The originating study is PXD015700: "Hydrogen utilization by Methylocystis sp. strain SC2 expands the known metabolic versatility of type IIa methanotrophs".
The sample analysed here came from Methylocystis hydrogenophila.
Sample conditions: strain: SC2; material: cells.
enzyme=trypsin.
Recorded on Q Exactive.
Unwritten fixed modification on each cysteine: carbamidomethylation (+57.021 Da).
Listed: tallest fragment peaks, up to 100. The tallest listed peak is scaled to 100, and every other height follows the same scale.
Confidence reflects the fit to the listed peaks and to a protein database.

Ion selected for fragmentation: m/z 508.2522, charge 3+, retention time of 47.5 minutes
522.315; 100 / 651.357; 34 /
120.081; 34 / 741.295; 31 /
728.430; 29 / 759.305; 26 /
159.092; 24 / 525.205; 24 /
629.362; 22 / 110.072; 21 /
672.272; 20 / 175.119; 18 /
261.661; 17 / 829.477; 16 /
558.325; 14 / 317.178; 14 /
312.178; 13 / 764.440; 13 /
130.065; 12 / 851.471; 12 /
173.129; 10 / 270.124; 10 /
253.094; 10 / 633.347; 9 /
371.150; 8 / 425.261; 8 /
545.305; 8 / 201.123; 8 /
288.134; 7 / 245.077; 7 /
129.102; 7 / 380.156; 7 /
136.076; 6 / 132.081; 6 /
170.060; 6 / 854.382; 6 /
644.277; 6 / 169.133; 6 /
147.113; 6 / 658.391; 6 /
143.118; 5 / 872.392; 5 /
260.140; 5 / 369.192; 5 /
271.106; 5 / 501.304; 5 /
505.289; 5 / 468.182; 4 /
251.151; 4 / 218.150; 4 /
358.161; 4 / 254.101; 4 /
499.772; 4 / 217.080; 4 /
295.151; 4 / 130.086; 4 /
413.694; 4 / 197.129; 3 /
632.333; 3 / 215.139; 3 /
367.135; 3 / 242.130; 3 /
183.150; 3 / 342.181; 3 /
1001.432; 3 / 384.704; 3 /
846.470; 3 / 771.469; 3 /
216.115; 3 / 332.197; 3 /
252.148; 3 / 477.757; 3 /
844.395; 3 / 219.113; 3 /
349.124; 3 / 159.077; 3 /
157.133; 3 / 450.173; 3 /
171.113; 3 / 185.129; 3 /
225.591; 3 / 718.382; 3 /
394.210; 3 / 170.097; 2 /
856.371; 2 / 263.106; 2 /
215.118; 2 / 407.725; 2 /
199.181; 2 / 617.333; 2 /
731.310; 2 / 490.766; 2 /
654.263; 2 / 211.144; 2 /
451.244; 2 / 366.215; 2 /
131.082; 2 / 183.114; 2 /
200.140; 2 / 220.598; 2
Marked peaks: 175.119 (y1 +R) | 312.178 (y2 +H) | 425.261 (y3 +L) | 522.315 (y4 +P) | 261.661 (y4^2) | 651.357 (y5 +E) | 764.440 (y6 +I) | 851.471 (y7 +S) | 499.772 (y8^2 +F) | 253.094 (b2 +HD) | 367.135 (b3 +N) | 468.182 (b4 +T) | 525.205 (b5 +G) | 263.106 (b5^2) | 672.272 (b6 +F) | 759.305 (b7 +S) | 380.156 (b7^2) | 872.392 (b8 +I) | 1001.432 (b9 +E) | 295.151 (y2-NH3) | 505.289 (y4-NH3) | 633.347 (y5-H2O) | 317.178 (y5-H2O^2) | 490.766 (y8-H2O^2) | 349.124 (b3-H2O) | 450.173 (b4-H2O) | 225.591 (b4-H2O^2) | 254.101 (b5-H2O^2) | 654.263 (b6-H2O) | 741.295 (b7-H2O) | 371.150 (b7-H2O^2) | 854.382 (b8-H2O) | 644.277 (a6) | 731.310 (a7) | 844.395 (a8) | 131.082 (internal TG-CO) | 159.077 (internal TG) | 173.129 (internal SI-CO) | 183.114 (internal SI-H2O) | 183.150 (internal PL-CO) | 201.123 (internal SI) | 211.144 (internal PL) | 251.151 (internal LH) | 110.072 (Imm-H) | 120.081 (Imm-F)
Candidate: HDNTGFSIEPLHR (confidence 0.99)
PTMs: none | Calculated mass: 1521.7324 Da | Matched intensity: 62% | Backbone bonds with an ion: 11 of 12 | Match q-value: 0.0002 | Measured neutral mass: 1521.735 Da
Probably mixed in: DELIIEQR, 2+, precursor 508.28. Ions: 245.077 (b2) | 358.161 (b3) | 545.305 (y4) | 658.391 (y5) | 771.469 (y6)